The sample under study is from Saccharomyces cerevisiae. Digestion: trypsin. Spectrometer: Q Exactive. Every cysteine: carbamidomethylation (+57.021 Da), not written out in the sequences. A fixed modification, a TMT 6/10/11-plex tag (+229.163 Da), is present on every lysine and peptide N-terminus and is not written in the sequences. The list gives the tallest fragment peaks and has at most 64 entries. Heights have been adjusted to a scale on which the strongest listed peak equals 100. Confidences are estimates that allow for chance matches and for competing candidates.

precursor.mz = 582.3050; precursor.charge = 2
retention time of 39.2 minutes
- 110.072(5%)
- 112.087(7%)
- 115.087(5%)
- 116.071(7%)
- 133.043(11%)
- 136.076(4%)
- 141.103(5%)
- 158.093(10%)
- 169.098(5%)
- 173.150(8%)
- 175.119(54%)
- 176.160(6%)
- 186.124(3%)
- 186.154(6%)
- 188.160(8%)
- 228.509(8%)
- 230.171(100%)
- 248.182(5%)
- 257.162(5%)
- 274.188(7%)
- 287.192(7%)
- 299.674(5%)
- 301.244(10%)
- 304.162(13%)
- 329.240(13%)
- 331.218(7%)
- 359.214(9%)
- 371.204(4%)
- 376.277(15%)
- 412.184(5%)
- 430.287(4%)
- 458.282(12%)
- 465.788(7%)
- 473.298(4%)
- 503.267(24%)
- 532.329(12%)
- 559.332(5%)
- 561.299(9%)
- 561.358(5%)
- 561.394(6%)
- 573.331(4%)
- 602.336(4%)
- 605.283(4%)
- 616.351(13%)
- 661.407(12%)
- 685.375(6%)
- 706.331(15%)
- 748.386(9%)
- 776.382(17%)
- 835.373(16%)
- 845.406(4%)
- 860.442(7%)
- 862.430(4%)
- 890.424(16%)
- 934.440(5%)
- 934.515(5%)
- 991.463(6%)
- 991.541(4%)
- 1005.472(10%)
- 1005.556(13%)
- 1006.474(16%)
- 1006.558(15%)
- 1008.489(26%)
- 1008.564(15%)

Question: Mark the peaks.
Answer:
175.12  y1 +R
274.19  y2 +V
605.28  y5 +GCN
706.33  y6 +T
835.37  y7 +E
329.24  b1 +V
458.28  b2 +E
559.33  b3 +T
616.35  b4 +G
776.38  b5 +C
890.42  b6 +N
158.09  y1-NH3
257.16  y2-NH3
371.20  y3-NH3
301.24  a1
430.29  a2
748.39  a5
862.43  a6
112.09  imm R-NH3
133.04  imm C(cam)
230.17  whole tag

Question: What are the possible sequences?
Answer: VETGCNVR
Confidence: confident, 99%